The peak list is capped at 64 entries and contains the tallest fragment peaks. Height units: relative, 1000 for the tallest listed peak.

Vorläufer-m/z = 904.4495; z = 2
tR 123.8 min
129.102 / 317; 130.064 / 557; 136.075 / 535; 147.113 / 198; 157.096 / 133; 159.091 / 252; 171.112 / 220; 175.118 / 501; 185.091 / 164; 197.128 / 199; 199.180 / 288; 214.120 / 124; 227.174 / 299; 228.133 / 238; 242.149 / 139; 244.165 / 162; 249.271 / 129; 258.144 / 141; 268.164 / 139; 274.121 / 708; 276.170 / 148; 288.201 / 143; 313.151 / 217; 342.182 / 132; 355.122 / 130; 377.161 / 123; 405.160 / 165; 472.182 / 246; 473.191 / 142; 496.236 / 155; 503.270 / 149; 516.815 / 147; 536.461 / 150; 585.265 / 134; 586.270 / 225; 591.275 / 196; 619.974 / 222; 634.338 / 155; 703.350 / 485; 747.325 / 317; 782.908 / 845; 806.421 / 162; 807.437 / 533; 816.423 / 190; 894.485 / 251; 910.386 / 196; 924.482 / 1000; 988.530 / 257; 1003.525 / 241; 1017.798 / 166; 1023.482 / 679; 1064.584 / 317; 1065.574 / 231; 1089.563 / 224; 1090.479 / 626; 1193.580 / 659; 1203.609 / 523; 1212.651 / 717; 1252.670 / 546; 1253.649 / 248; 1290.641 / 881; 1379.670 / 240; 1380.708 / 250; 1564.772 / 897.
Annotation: y1 at 175.118, y4 at 503.270, y6 at 703.350, y10 at 1089.563, y11 at 1203.609, y12 at 1290.641, b2 at 171.112, b3 at 274.121, b4 at 405.160, imm(W) at 159.091
Putative peptide: AVCMLSNTTAIAEAWAR
Certainty: fairly confident, 90%
Modifications: none
Chemical formula: C77H126N22O24S2
Mass error: +4.8 ppm
Bond coverage: 9 of 16
Measured neutral mass: 1806.884 Da
Order not fixed by the main ion series: A1-V2, T8-I11, A12-E13, A14-A16

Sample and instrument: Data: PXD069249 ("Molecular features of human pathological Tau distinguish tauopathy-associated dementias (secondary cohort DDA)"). The biological material was derived from Homo sapiens. Recorded for this sample: material: brain tissue, Brodmann area 39; extract: sarkosyl-insoluble fraction; clinical group: progressive supranuclear palsy. Protease used: trypsin. Acquisition: HCD on Q Exactive HF.